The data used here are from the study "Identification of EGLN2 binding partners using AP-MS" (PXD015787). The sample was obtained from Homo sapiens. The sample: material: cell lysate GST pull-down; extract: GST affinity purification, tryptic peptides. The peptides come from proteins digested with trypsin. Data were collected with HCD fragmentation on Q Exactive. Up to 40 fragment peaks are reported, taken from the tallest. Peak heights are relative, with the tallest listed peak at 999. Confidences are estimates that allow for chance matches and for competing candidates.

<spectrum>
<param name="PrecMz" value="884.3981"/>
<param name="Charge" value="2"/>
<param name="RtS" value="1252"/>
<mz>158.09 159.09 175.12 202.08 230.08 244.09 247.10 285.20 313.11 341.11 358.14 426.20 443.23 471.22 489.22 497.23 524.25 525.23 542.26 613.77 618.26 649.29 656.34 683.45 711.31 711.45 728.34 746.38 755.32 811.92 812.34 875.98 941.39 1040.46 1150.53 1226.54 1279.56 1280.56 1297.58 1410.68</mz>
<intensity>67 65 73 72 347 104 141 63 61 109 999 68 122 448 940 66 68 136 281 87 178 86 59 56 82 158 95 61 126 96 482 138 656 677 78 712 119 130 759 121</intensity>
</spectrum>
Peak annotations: 158.09 y1-NH3, 159.09 imm(W), 175.12 y1, 202.08 a2, 230.08 b2, 244.09 internal-DQ, 341.11 b3-NH3, 358.14 b3, 443.23 a4, 471.22 b4, 489.22 y4, 524.25 b5-H2O, 525.23 b5-NH3, 542.26 b5, 613.77 y10++, 618.26 y5, 649.29 y11++, 711.31 b6-NH3, 728.34 b6, 755.32 y6, 812.34 y7, 941.39 y8, 1040.46 y9, 1150.53 b10, 1226.54 y10, 1279.56 b11, 1280.56 y11-NH3, 1297.58 y11, 1410.68 y12
Candidate: (cam)-GDQIAWVEGHEPGC(cam)R
Confidence: low
Close rivals: GD(cam)QIAWVEGHEPGC(cam)R, very low
The site of the modification is ambiguous.